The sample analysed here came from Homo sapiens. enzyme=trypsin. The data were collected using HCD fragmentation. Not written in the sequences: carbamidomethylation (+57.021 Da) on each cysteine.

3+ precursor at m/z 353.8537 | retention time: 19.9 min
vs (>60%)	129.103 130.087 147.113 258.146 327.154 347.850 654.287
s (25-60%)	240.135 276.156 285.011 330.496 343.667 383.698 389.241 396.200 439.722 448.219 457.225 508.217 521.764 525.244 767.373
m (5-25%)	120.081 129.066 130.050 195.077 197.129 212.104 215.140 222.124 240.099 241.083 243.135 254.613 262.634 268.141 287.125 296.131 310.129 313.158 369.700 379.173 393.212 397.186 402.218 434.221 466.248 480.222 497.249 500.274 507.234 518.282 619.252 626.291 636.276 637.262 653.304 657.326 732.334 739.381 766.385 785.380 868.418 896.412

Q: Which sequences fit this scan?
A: QQREELEK
Match confidence: 99%

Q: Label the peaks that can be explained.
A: 147.113 is y1, 276.156 is y2, 389.241 is y3, 518.282 is y4, 402.218 is y6++, 466.248 is y7++, 457.225 is b7++, 129.103 is y1-H2O, 130.087 is y1-NH3, 258.146 is y2-H2O, 500.274 is y4-H2O, 393.212 is y6-H2O++, 240.099 is b2-NH3, 396.200 is b3-NH3, 525.244 is b4-NH3, 262.634 is b4-H2O++, 653.304 is b5-H2O, 654.287 is b5-NH3, 327.154 is b5-H2O++, 766.385 is b6-H2O, 767.373 is b6-NH3, 383.698 is b6-H2O++, 896.412 is b7-NH3, 448.219 is b7-H2O++, 347.850 is p-H2O+++, 215.140 is EL-CO internal, 243.135 is EL internal